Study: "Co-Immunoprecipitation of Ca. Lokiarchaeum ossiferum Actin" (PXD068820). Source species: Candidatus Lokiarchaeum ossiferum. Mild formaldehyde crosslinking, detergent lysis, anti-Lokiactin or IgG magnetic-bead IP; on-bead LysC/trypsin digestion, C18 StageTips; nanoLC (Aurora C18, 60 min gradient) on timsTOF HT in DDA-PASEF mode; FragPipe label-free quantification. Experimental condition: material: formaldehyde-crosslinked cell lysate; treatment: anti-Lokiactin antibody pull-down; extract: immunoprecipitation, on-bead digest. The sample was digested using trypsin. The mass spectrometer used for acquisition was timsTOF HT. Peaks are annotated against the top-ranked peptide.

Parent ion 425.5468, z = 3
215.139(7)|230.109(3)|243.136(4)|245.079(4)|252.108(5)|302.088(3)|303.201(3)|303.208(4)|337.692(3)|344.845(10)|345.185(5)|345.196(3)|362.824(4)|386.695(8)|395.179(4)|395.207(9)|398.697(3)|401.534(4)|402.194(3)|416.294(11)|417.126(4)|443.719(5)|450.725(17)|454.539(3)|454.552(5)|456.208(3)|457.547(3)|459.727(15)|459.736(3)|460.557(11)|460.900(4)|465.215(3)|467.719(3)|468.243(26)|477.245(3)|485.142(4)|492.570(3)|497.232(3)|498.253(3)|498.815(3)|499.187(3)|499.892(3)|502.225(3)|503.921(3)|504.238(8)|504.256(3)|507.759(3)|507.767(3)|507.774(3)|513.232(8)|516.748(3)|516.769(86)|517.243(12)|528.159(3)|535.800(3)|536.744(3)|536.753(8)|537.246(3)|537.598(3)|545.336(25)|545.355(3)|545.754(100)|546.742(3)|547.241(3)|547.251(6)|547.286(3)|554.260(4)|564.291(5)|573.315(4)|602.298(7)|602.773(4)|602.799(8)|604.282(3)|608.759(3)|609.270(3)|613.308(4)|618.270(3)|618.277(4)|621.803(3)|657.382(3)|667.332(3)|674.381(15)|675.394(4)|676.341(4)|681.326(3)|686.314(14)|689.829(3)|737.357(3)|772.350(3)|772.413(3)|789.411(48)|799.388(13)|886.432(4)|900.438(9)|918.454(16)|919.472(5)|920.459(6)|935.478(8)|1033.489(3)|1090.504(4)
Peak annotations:
y2 +RK: 303.208
y3 +I: 416.294
y4 +E: 545.336
y5 +E: 674.381
y5++: 337.692
y6 +D: 789.411
y6++: 395.207
y7 +E: 918.454
y7++: 459.727
y8 +D: 1033.489
y8++: 517.243
y9 +G: 1090.504
y9++: 545.754
y10++ +L: 602.298
y6-NH3++: 386.695
y7-H2O: 900.438
y7-H2O++: 450.725
y9-H2O++: 536.753
y9-NH3++: 537.246
EI-CO internal: 215.139
EI internal: 243.136
GDED internal: 417.126
y10++ isotope: 602.799
Best candidate: ALGDEDEEIRK (0.99)
Modified residues: none | Theoretical neutral mass: 1273.6150 Da | Intensity explained: 45% | Backbone bonds with an ion: 9 of 10 | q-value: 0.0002 | Source protein: HEAT repeat domain-containing protein (NEF87_004405, A0ABY6HX82) | Residues: 160-170 | Species: Candidatus Lokiarchaeum | Measured neutral mass: 1273.619 Da | Order taken from the database: R10-K11